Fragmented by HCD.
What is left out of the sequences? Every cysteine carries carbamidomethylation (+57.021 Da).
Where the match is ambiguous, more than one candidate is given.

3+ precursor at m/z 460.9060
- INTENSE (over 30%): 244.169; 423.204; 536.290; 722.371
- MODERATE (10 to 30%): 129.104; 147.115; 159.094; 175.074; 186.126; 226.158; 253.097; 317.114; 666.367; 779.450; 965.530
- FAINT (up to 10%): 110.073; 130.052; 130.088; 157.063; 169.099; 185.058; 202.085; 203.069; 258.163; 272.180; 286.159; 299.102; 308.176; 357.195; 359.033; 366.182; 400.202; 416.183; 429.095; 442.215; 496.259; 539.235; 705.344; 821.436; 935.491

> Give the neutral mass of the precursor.
Evaluating 3 × (m/z − 1.00728) gives 1379.696 Da.

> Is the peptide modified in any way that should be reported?
No.

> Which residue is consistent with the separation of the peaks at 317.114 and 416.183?
Observed 99.069, residue mass 99.068, matched to valine (V).

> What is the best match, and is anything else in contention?
DSNVWIGLHDPK
Reliability: 99%

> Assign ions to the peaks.
imm H 110.07
y_1-H2O 129.10
y_1-NH3 130.09
y_1 147.12
imm W 159.09
a_2 175.07
b_2-H2O 185.06
internal SN 202.09
b_2 203.07
y_2-H2O 226.16
y_2 244.17
internal HD 253.10
internal VW-CO 258.16
internal VW 286.16
b_3-H2O 299.10
internal GLH 308.18
b_3 317.11
internal WIG 357.20
internal LHD 366.18
internal NVW 400.20
b_4 416.18
internal GLHD 423.20
y_4 496.26
y_6 666.37
y_7 779.45
y_8 965.53